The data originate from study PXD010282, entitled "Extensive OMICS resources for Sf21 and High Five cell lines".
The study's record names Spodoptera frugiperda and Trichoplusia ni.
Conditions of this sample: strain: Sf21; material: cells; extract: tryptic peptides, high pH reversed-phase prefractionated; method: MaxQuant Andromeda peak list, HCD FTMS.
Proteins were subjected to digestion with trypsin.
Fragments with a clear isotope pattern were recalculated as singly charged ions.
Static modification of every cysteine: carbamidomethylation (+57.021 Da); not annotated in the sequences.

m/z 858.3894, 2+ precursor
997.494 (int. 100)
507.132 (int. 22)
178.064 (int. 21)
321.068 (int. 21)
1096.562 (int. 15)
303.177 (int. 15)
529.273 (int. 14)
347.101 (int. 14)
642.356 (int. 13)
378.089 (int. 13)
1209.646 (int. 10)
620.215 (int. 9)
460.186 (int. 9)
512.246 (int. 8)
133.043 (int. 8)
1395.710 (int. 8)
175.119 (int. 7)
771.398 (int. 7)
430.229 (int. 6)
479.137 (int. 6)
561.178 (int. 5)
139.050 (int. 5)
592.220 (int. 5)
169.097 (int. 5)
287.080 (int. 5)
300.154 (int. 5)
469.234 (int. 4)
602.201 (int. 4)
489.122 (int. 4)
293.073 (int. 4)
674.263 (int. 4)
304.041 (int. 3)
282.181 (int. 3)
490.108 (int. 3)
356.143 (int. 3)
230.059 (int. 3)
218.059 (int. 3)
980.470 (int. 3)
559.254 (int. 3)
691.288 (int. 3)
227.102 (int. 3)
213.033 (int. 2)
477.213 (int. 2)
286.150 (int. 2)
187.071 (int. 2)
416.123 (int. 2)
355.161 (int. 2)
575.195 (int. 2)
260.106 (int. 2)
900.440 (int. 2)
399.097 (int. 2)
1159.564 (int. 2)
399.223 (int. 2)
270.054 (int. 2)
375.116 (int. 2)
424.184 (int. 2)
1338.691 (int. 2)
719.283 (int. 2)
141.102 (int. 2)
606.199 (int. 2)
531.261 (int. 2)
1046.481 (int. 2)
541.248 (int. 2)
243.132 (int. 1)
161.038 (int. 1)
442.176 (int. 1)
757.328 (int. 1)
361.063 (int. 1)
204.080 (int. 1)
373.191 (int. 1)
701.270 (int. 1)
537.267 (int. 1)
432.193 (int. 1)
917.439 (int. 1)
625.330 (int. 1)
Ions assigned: 133.043 is a1, 175.119 is y1, 187.071 is internal-GE, 218.059 is internal-CG, 227.102 is internal-PE, 243.132 is internal-EL, 286.150 is y2-NH3, 293.073 is a2, 300.154 is internal-GEL, 303.177 is y2, 321.068 is b2, 347.101 is internal-CGE, 355.161 is internal-PEQ, 356.143 is internal-PEE, 378.089 is b3, 399.223 is internal-GELV, 460.186 is internal-CGEL, 479.137 is a4, 489.122 is b4-H2O, 507.132 is b4, 512.246 is y4-NH3, 529.273 is y4, 592.220 is a5, 602.201 is b5-H2O, 620.215 is b5, 625.330 is y5-NH3, 642.356 is y5, 691.288 is a6, 701.270 is b6-H2O, 719.283 is b6, 771.398 is y6, 900.440 is y7, 980.470 is y8-NH3, 997.494 is y8, 1096.562 is y9, 1209.646 is y10, 1338.691 is y11, 1395.710 is y12
Peptide call: CCGELVPEELPEQR
Probability correct: 0.99
Runners-up: none
Chemical formula: C70H114N20O26S2; Backbone bonds with an ion: 11 of 13; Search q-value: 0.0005; Observed mass: 1714.764 Da; Order not fixed by the main ion series: P11-E12